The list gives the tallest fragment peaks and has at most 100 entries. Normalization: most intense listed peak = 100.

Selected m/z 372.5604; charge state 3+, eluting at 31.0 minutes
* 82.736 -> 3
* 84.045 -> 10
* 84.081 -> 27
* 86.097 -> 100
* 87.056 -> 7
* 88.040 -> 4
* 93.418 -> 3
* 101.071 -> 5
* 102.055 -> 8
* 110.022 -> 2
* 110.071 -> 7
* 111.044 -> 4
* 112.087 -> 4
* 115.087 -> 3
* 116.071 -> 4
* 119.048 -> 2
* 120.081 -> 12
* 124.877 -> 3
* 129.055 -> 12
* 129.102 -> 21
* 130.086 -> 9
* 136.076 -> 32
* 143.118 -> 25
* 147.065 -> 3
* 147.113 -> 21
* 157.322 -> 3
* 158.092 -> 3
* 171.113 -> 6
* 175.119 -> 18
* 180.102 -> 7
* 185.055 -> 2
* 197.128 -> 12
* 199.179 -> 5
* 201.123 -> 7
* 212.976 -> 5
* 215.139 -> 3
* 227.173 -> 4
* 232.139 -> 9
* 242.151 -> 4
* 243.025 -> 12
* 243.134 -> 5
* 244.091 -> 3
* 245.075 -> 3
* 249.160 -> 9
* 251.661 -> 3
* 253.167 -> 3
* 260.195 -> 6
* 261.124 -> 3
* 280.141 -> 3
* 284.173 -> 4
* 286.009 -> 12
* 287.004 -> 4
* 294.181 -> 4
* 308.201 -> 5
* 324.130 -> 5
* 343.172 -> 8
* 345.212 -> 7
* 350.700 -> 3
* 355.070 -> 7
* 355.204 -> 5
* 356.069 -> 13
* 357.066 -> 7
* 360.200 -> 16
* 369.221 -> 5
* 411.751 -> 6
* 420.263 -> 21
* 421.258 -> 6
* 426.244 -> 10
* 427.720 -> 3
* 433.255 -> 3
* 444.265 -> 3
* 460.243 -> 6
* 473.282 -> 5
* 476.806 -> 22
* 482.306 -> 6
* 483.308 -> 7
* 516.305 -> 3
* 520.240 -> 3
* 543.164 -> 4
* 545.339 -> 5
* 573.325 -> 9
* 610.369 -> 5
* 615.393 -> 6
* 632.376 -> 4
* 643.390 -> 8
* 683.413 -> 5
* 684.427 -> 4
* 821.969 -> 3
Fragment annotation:
- y1, 175.12
- y2, 232.14
- y3, 360.20
- y4, 473.28
- y6, 683.41
- y7^2+, 420.26
- y8^2+, 476.81
- b3, 433.26
- b5, 643.39
- y1-NH3, 158.09
- y3-NH3, 343.17
- y7-NH3^2+, 411.75
- a2, 249.16
- a5, 615.39
- immonium Q-NH3, 84.05
- immonium L/I, 86.10
- immonium Q, 101.07
- immonium R-NH3, 112.09
- immonium Y, 136.08
Best hit: YIRPLLQGR
Match confidence: very strong
Other contenders: none
Mods: none
Chemical formula: C51H86N16O12
Calculated mass: 1114.6611 Da
Precursor mass error: -1.6 ppm
Cleavages seen: 7 of 8
Organism: Bos taurus
Observed mass: 1114.659 Da

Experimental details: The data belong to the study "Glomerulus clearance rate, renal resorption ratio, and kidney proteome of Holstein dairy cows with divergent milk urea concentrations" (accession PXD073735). Sample from Bos taurus. Recorded for this sample: strain: German Holstein; material: kidney cortex and medulla; medium: total mixed ration, 15% crude protein. The protease used was trypsin. Instrument used: Q Exactive HF.